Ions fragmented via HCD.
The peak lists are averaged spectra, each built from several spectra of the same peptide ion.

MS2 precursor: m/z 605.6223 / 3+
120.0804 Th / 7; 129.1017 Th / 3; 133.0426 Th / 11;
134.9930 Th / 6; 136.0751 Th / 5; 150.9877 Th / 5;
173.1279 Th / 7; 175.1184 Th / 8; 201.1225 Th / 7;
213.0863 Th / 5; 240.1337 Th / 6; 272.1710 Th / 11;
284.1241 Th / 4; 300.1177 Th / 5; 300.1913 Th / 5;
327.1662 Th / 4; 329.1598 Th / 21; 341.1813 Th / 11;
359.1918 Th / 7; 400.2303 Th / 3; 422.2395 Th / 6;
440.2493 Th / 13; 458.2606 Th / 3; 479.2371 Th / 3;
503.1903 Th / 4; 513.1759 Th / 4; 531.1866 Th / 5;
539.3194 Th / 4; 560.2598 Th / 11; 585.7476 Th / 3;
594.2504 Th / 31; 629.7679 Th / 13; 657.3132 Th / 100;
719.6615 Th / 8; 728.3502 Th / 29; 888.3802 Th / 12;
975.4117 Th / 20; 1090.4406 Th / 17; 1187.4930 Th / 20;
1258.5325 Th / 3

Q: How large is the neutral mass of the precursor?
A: 1813.845 Da; that is (m/z − 1.00728) times 3.

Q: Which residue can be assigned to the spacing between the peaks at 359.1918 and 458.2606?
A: gap=99.0688; residue=valine (V); residue mass=99.0684

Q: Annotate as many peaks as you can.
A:
133.0426  C(cam) immonium
173.1279  SI-CO internal
175.1184  y1
201.1225  SI internal
213.0863  PD internal
240.1337  b3-H2O
272.1710  y2
284.1241  APD internal
300.1177  PDS internal
300.1913  TVV internal
329.1598  y5^2
341.1813  b4-H2O
359.1918  b4
400.2303  y3
440.2493  b5-H2O
458.2606  b5
531.1866  PDSC(cam)A internal
539.3194  b6-H2O
560.2598  y4
594.2504  y10^2
629.7679  y11^2
657.3132  y5
728.3502  y6
888.3802  y7
975.4117  y8
1090.4406  y9
1187.4930  y10
1258.5325  y11

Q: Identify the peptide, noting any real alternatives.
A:
1. GSITVVAPDSC(cam)APC(cam)QPR: firm